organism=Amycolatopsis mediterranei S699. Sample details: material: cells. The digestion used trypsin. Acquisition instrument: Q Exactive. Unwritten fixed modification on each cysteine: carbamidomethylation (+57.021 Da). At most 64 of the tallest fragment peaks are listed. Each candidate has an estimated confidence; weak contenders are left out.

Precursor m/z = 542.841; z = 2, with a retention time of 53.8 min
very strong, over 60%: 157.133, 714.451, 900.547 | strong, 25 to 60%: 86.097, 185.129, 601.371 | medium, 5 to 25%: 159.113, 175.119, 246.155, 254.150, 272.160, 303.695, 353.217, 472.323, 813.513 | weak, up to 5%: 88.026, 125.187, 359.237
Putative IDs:
  AISVLELLAR	very high, 99%
Explained intensity: 93%; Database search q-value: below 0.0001; Source protein: Glycerol operon regulatory protein (RAM_41080, A0A9R0P5E7); Protein positions: 20-29
Assignments: immonium L/I (86.10), a_2 (157.13), y_1 (175.12), b_2 (185.13), y_2 (246.16), b_3-H2O (254.15), b_3 (272.16), b_4-H2O (353.22), y_3 (359.24), y_4 (472.32), y_5 (601.37), y_6 (714.45), y_7 (813.51), y_8 (900.55)